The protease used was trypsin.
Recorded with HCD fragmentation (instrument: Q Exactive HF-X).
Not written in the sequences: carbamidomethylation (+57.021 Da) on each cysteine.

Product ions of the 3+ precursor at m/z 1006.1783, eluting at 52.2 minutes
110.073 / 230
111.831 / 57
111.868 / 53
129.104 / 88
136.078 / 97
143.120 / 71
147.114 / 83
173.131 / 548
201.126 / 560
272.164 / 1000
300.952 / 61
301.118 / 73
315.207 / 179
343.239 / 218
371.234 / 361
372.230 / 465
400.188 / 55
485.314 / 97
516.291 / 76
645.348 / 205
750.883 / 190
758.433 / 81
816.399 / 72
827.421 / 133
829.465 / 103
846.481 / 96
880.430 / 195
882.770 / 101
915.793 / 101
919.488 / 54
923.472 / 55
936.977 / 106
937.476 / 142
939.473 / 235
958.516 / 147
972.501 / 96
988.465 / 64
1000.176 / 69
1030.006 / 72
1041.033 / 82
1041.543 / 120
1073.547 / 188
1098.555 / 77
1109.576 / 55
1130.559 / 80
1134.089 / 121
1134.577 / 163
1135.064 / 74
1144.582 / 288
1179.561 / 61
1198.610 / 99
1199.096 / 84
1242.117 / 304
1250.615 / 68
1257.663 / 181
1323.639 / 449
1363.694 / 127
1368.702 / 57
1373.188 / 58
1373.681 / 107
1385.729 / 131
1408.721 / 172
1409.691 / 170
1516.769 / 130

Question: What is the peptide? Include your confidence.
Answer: TVAVYSEADKDALHMQLADEAICIGPAK
Posterior probability: 99%

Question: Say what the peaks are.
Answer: 147.114 -> y1, 315.207 -> y3, 372.230 -> y4, 485.314 -> y5, 645.348 -> y6, 758.433 -> y7, 829.465 -> y8, 958.516 -> y9, 1073.547 -> y10, 1144.582 -> y11, 1257.663 -> y12, 1385.729 -> y13, 1516.769 -> y14, 827.421 -> y15++, 919.488 -> y17++, 1041.033 -> y19++, 1098.555 -> y20++, 1134.089 -> y21++, 1198.610 -> y22++, 1242.117 -> y23++, 1323.639 -> y24++, 1373.188 -> y25++, 915.793 -> y25+++, 939.473 -> y26+++, 201.126 -> b2, 272.164 -> b3, 371.234 -> b4, 1179.561 -> b11, 1250.615 -> b12, 1363.694 -> b13, 750.883 -> b14++, 816.399 -> b15++, 880.430 -> b16++, 936.977 -> b17++, 972.501 -> b18++, 1030.006 -> b19++, 129.104 -> y1-H2O, 1368.702 -> y13-NH3, 516.291 -> b5-H2O, 173.131 -> a2, 343.239 -> a4, 1000.176 -> p-H2O+++, 110.073 -> immonium H, 136.078 -> immonium Y, 937.476 -> b17++ isotope, 1041.543 -> y19++ isotope, 1373.681 -> y25++ isotope